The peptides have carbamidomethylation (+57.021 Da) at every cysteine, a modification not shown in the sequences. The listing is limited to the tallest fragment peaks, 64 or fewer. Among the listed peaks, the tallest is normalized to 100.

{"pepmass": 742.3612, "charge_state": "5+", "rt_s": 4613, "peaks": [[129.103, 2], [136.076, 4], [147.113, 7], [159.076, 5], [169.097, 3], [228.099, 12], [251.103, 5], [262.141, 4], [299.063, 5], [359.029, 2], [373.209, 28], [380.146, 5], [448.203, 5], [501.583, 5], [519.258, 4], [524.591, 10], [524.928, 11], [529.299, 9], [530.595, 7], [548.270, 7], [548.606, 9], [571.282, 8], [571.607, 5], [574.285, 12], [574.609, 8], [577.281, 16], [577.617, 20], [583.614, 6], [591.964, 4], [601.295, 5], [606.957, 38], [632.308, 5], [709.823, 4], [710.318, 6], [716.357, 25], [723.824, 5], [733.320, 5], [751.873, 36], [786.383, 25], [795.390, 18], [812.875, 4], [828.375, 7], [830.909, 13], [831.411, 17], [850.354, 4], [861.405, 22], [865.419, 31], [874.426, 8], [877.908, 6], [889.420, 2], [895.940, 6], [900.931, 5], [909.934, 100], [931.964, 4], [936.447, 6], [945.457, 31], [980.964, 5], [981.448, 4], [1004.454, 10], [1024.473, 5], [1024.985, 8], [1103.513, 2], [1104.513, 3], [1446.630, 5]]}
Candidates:
1) AAPGPRRSEDEPPAASASAAPPPQRDEEEPDGVPEK	good
Modified residues: none; Elemental formula: C155H243N47O59; Calculated mass: 3706.7459 Da; Share of listed intensity explained: 68%; Precursor neutral mass: 3706.770 Da; Residues the ladder does not order: A1-D10, E11-P12, P13-A14, P23-D31, G32-V33, P34-E35
Fragment assignments: [(147.113, "y(1)"), (373.209, "y(3)"), (529.299, "y(5)"), (812.875, "y(14) 2+"), (861.405, "y(15) 2+"), (574.609, "y(15) 3+"), (980.964, "y(18) 2+"), (1024.473, "y(19) 2+"), (1103.513, "y(21) 2+"), (519.258, "b(10) 2+"), (632.308, "b(12) 2+"), (716.357, "b(14) 2+"), (751.873, "b(15) 2+"), (501.583, "b(15) 3+"), (795.390, "b(16) 2+"), (530.595, "b(16) 3+"), (830.909, "b(17) 2+"), (874.426, "b(18) 2+"), (909.934, "b(19) 2+"), (606.957, "b(19) 3+"), (945.457, "b(20) 2+"), (129.103, "y(1)-H2O"), (981.448, "y(9)-H2O"), (786.383, "b(16)-H2O 2+"), (865.419, "b(18)-H2O 2+"), (900.931, "b(19)-H2O 2+"), (936.447, "b(20)-H2O 2+"), (159.076, "internal-AS"), (169.097, "internal-AP"), (831.411, "b(17) 2+ iso1")]

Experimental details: Sample from Homo sapiens. The protease used was trypsin. Fragmentation mode: HCD.